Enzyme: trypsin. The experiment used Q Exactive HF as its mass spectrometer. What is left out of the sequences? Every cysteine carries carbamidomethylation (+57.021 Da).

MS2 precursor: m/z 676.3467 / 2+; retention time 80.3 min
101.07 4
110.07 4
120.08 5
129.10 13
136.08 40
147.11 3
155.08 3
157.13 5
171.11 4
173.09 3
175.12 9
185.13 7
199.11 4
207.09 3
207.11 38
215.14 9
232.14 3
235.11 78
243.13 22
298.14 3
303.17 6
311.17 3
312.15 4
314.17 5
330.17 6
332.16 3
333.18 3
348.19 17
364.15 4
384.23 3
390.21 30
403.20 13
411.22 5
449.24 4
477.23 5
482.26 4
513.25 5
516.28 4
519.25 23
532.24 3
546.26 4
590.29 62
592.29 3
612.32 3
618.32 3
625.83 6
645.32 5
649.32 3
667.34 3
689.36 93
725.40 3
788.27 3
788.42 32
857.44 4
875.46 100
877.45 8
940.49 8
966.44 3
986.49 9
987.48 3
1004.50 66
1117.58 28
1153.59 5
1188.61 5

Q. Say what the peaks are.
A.
175.12,y1
232.14,y2
333.18,y3
390.21,y4
519.25,y5
590.29,y6
689.36,y7
788.42,y8
875.46,y9
1004.50,y10
1117.58,y11
1188.61,y12
235.11,b2
348.19,b3
477.23,b4
857.44,y9-H2O
986.49,y10-H2O
987.48,y10-NH3
546.26,b5-H2O
645.32,b6-H2O
207.11,a2
449.24,a4
667.34,p-H2O^2
157.13,int(AL-CO)
171.11,int(VA)
185.13,int(AL)
215.14,int(LE-CO)
243.13,int(LE)
312.15,int(LES-H2O)
314.17,int(ALE)
330.17,int(LES)
136.08,immonium Y

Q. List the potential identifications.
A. YALESVVAEGTGR 99%

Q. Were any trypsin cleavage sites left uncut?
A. No missed cleavages.